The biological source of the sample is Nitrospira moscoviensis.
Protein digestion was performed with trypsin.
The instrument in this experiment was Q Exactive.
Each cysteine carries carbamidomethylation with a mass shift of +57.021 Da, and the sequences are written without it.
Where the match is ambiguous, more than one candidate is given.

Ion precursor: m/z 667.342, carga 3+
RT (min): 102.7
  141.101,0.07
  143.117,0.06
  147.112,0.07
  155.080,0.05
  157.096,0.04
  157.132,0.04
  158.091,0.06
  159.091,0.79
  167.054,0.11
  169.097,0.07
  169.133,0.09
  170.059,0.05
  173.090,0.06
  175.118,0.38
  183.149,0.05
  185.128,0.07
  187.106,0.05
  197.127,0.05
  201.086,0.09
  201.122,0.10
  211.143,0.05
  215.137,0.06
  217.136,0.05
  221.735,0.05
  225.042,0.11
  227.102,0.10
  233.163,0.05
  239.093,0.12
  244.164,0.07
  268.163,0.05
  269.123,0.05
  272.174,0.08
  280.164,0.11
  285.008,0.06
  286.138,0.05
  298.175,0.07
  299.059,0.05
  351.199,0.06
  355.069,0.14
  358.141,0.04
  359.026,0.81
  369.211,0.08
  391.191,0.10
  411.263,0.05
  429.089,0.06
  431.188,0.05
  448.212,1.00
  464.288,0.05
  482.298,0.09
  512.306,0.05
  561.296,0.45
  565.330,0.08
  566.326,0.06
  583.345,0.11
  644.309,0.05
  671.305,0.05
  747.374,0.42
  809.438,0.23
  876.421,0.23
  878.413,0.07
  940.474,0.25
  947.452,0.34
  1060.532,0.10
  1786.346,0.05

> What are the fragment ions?
- y1, 175.12
- y3, 391.19
- y4, 448.21
- y5, 561.30
- y6, 747.37
- y7, 876.42
- y8, 947.45
- y9, 1060.53
- b2, 169.10
- b3, 268.16
- b4, 369.21
- b5, 482.30
- b6, 583.35
- b8, 809.44
- b9, 940.47
- y1-NH3, 158.09
- y4-NH3, 431.19
- b4-H2O, 351.20
- b5-H2O, 464.29
- b6-H2O, 565.33
- a2, 141.10
- internal LA-CO, 157.13
- internal PV-CO, 169.13
- internal AE-CO, 173.09
- internal LA, 185.13
- internal PV, 197.13
- internal AE, 201.09
- internal VT, 201.12
- internal TI, 215.14
- internal PE, 227.10
- internal PVT-H2O, 280.16
- internal PVT, 298.18
- internal PEM, 358.14
- internal PVTIT, 512.31
- internal PEMLAE, 671.31
- imm W, 159.09

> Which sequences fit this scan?
APVTITPEMLAEWLGSER
Est. probability: 99%

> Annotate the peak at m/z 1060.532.
The peak at m/z 1060.532 comes from y9, that is, the last 9 residues (LAEWLGSER), charge 1+.

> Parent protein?
Lon protease (lon, A0A0K2GCP9), residues 571 to 588.